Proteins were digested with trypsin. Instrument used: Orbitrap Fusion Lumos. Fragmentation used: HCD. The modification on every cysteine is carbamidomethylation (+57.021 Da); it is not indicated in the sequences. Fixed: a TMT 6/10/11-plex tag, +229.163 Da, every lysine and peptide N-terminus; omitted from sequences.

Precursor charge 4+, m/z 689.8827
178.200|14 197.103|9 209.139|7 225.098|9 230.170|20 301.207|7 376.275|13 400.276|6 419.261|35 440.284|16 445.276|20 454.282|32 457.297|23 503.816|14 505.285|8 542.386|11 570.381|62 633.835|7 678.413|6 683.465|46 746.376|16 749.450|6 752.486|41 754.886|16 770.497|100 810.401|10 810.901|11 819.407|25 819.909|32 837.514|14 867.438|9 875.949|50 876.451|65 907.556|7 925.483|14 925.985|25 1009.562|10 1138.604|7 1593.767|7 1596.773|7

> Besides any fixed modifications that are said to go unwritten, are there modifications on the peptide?
No, none.

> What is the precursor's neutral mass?
Mass (neutral) 2755.502 Da, computed as (m/z − 1.00728) × 4.

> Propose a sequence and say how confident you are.
AVGLISHVLEQNQEGDAAYRK, 0.99

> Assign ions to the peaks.
y1 (376.275), y5 (837.514), y5++ (419.261), y7 (1009.562), y7++ (505.285), y8 (1138.604), y9++ (633.835), y11++ (754.886), y12++ (819.407), y13++ (875.949), y14++ (925.483), b1 (301.207), b2 (400.276), b3 (457.297), b4 (570.381), b5 (683.465), b6 (770.497), b7 (907.556), b7++ (454.282), b8++ (503.816), y3-NH3 (678.413), y4-NH3 (749.450), y11-NH3++ (746.376), y12-H2O++ (810.401), y12-NH3++ (810.901), y13-NH3++ (867.438), b6-H2O (752.486), b7-H2O++ (445.276), a4 (542.386), internal SH-CO (197.103), internal SH (225.098), whole tag (230.170), y12++ isotope (819.909), y13++ isotope (876.451), y14++ isotope (925.985)

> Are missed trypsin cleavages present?
1, located after R20.